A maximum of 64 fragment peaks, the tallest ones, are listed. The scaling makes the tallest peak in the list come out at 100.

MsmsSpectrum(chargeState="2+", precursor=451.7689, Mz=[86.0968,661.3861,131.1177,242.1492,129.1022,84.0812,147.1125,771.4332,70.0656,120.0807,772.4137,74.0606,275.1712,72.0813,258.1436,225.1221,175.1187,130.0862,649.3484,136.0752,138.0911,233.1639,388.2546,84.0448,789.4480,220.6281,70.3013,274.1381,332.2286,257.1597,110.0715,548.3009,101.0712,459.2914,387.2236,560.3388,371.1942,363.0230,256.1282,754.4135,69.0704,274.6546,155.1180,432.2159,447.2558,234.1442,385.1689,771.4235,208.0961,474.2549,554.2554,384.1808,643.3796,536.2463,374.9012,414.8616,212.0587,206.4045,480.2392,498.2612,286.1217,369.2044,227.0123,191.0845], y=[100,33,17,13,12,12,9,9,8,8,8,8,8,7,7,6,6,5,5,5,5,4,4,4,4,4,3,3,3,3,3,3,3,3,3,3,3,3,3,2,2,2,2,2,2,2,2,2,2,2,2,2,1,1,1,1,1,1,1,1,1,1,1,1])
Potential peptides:
1. IQTTAIQK, 99%
Monoisotopic mass: 901.5233 Da | Explained intensity: 68% | Bond coverage: 7 of 7 | Protein: Candidate beta glycuronase Glycoside hydrolase family 28 (Fjoh_4228, A5FC28) | Species: Flavobacterium johnsoniae | Stretches of unproven order: none
Ions assigned:
- y1+, 147.1125
- y2+, 275.1712
- y3+, 388.2546
- y4+, 459.2914
- y5+, 560.3388
- y6+, 661.3861
- y7+, 789.4480
- b2+, 242.1492
- y1-H2O+, 129.1022
- y1-NH3+, 130.0862
- y2-H2O+, 257.1597
- y2-NH3+, 258.1436
- y6-H2O+, 643.3796
- y7-H2O+, 771.4332
- y7-NH3+, 772.4137
- b2-NH3+, 225.1221
- internal-TTA-H2O, 256.1282
- internal-TTA, 274.1381
- internal-TTAI, 387.2236
- Imm-T, 74.0606
- Imm-Q-NH3, 84.0448
- Imm-K-NH3, 84.0812
- Imm-L/I, 86.0968
- Imm-Q, 101.0712

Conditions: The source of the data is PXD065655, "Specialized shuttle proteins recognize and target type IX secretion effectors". The sample is from Flavobacterium johnsoniae. Recorded for this sample: strain: CJ1827 (streptomycin-resistant derivative of ATCC 17061); material: cell lysate; medium: Casitone Yeast Extract (CYE); extract: anti-GFP co-immunoprecipitation after DSSO cross-linking. For digestion, trypsin was used. The instrument in this experiment was Q Exactive Plus. Where isotope peaks gave a fragment's charge, it was converted to its singly charged m/z.